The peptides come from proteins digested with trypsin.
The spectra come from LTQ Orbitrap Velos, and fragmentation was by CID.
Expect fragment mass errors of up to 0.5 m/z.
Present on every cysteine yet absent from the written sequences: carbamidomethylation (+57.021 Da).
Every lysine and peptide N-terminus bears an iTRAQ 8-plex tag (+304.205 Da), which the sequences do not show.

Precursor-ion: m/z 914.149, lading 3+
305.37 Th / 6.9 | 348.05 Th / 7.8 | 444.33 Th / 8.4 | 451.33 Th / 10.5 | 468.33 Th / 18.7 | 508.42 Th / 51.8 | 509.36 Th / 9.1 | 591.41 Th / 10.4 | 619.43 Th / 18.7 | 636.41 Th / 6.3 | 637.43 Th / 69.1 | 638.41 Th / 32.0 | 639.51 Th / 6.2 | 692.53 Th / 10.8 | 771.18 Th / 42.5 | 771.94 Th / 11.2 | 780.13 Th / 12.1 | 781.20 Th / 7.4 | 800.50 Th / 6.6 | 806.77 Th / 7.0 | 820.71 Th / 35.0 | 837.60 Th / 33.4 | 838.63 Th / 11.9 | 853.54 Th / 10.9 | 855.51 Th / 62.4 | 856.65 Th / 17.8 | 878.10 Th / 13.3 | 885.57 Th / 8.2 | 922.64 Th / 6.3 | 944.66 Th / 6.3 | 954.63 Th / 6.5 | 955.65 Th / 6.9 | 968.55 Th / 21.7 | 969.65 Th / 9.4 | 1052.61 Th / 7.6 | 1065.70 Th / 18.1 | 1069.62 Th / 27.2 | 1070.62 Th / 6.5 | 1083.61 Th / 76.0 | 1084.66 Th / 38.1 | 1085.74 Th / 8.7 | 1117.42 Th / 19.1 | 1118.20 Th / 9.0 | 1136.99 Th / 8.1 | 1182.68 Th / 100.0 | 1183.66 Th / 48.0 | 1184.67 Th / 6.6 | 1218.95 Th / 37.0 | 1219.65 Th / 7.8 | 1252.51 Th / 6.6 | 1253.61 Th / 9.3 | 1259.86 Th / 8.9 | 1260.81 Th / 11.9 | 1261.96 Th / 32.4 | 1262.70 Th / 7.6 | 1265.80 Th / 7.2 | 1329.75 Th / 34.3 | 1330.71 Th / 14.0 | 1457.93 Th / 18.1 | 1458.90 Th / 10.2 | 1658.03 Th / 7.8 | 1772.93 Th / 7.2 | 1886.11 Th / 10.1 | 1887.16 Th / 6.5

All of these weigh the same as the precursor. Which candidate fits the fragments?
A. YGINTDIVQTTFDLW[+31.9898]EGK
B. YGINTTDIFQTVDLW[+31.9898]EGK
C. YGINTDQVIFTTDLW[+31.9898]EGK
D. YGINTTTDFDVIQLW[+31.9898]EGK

B fits best.

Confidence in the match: 0.90
Fragment assignments: 451.33: y1+ | 468.33: b1+ | 508.42: y2+ | 509.36: y2+ isotope | 619.43: y3-H2O+ | 637.43: y3+ | 771.18: b11-H2O++ or y10-H2O++ | 780.13: y10++ or b11++ | 820.71: b12-H2O++ | 853.54: b5+ | 855.51: y4+ | 856.65: y4+ isotope | 878.10: b13-H2O++ | 944.66: y13++ | 954.63: b6+ | 968.55: y5+ | 969.65: y5+ isotope | 1069.62: b7+ | 1070.62: b7+ isotope | 1083.61: y6+ | 1084.66: y6+ isotope | 1117.42: b16++ | 1136.99: y17++ or b17-H2O++ | 1182.68: y7+ or b8+ | 1265.80: y8-H2O+ | 1329.75: b9+ | 1330.71: b9+ isotope | 1457.93: b10+ | 1458.90: b10+ isotope | 1658.03: b12+ | 1772.93: b13+ | 1886.11: b14+ | 1887.16: b14+ isotope